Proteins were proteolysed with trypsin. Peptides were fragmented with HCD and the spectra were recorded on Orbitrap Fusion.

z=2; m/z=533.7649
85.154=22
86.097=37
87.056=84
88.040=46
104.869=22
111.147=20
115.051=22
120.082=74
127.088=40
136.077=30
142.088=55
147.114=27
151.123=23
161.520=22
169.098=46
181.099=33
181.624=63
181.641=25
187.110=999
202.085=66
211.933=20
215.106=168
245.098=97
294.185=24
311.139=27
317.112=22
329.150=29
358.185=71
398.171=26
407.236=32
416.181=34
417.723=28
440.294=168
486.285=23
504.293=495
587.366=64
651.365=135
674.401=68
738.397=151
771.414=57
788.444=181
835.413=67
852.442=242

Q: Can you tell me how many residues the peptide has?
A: Residues: 9.

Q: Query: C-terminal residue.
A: Lysine, symbol K.

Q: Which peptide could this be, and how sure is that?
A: DVNSFPM[+15.9949]LK [0.99]

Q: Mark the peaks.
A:
86.10	imm. L/I
87.06	imm. N
88.04	a1
120.08	imm. F
147.11	y1
187.11	a2
202.09	internal NS
215.11	b2
245.10	internal PM[+15.9949]
311.14	b3-H2O
329.15	b3
358.19	internal PM[+15.9949]L
398.17	b4-H2O
407.24	y3
416.18	b4
417.72	y7-H2O++
440.29	y4-CH4SO
486.29	y4-H2O
504.29	y4
587.37	y5-CH4SO
651.37	y5
674.40	y6-CH4SO
738.40	y6
788.44	y7-CH4SO
835.41	y7-NH3
852.44	y7

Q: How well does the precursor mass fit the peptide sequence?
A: By calculation the m/z is 533.7655, which means an error of -1.2 ppm.

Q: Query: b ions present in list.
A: b2, b3 and b4.

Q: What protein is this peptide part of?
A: Exportin-2 (CAS, Q9ZPY7), residues 477 to 485; it is shared, with other genes numbering 1.